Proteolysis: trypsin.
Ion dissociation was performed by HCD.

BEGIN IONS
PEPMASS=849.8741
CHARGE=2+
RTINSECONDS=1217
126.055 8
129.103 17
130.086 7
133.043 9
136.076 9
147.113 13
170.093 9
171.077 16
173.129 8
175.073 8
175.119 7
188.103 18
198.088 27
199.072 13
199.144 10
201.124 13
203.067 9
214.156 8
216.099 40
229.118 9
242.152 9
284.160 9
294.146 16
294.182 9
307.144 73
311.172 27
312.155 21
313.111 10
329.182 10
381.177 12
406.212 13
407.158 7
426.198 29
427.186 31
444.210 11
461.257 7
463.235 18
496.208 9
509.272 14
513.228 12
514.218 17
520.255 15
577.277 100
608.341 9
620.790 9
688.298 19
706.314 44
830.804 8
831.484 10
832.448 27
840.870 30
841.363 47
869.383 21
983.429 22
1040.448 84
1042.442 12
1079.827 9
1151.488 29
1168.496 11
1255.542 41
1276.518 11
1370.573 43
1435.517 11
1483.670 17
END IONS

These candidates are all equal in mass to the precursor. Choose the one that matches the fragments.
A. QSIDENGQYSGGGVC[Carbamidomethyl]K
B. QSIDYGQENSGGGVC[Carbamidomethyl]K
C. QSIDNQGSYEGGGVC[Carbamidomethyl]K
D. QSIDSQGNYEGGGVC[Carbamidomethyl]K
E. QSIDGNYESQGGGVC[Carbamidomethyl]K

It is D, QSIDSQGNYEGGGVC[Carbamidomethyl]K. The b and y ion matches total 12 for A, 12 for B, 14 for C, 16 for D and 12 for E.

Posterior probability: 99%
Identified fragments: 147.113 -> y1, 307.144 -> y2, 406.212 -> y3, 463.235 -> y4, 520.255 -> y5, 577.277 -> y6, 706.314 -> y7, 869.383 -> y8, 983.429 -> y9, 1040.448 -> y10, 1168.496 -> y11, 1255.542 -> y12, 1370.573 -> y13, 216.099 -> b2, 329.182 -> b3, 444.210 -> b4, 129.103 -> y1-18, 130.086 -> y1-17, 1151.488 -> y11-17, 198.088 -> b2-18, 199.072 -> b2-17, 311.172 -> b3-18, 312.155 -> b3-17, 426.198 -> b4-18, 427.186 -> b4-17, 513.228 -> b5-18, 514.218 -> b5-17, 1276.518 -> b13-17, 188.103 -> a2, 840.870 -> parent-18^2+, 841.363 -> parent-17^2+, 173.129 -> SI-28 internal, 175.073 -> DS-28 internal, 201.124 -> SI internal, 203.067 -> DS internal, 229.118 -> ID internal, 407.158 -> NYE internal, 133.043 -> immonium C(cam), 136.076 -> immonium Y